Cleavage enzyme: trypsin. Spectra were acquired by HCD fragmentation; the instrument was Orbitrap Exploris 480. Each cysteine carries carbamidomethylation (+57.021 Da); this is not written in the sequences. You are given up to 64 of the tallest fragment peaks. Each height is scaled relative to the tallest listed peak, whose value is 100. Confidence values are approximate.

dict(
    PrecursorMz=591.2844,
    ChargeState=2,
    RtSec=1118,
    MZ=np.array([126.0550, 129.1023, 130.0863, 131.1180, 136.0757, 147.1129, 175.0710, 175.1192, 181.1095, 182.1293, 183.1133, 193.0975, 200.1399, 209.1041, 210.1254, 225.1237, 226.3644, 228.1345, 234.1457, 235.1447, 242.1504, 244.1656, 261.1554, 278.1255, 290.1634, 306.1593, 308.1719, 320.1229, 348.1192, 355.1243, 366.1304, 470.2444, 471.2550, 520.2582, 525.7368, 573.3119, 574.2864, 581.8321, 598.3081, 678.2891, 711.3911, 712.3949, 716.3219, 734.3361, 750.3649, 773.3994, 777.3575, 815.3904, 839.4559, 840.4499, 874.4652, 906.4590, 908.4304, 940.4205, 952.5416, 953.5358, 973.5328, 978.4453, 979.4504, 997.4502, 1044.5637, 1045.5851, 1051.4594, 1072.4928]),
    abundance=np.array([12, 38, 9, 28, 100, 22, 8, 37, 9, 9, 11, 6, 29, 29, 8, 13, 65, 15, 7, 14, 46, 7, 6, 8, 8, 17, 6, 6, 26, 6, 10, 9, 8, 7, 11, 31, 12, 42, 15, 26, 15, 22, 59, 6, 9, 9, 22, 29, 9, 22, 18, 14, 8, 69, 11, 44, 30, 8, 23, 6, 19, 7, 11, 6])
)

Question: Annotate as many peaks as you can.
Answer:
- 147.1129: y1 +K
- 261.1554: y2 +N
- 678.2891: y5 +CEQ
- 777.3575: y6 +V
- 940.4205: y7 +Y
- 242.1504: b2 +IQ
- 129.1023: y1-H2O
- 130.0863: y1-NH3
- 1051.4594: y8-NH3
- 525.7368: y8-H2O^2
- 225.1237: b2-NH3
- 136.0757: imm Y

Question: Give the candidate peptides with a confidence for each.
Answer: IQYVCEQNK (prob. 0.99)

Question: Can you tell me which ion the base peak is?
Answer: The ion at m/z 136.0757 is imm Y, corresponding to the immonium ion of tyrosine.

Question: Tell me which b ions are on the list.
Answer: b2.

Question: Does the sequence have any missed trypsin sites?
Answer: No missed sites.

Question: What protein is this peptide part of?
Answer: Guanine nucleotide-binding protein subunit alpha-14 (GNA14, O95837), residues 95 to 103.